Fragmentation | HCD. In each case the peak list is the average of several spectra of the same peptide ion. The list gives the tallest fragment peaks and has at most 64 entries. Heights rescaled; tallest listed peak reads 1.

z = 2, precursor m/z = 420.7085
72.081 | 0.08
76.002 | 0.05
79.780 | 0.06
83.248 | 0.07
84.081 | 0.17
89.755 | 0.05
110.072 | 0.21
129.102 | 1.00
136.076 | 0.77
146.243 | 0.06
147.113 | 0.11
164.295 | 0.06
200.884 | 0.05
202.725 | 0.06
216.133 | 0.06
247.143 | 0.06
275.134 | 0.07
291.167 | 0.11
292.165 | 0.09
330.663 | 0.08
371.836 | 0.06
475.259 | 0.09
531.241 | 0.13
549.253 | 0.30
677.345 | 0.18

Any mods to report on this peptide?
No.

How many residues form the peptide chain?
Length: 7 residues.

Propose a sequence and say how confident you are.
YKEEGSK 99%

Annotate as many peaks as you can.
84.081 [imm(K-17)], 129.102 [y1-18], 136.076 [imm(Y)], 147.113 [y1], 216.133 [y2-18], 275.134 [y5(2+)], 291.167 [y3], 292.165 [b2], 330.663 [y6-17(2+)], 531.241 [y5-18], 549.253 [y5], 677.345 [y6]

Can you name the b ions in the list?
b2.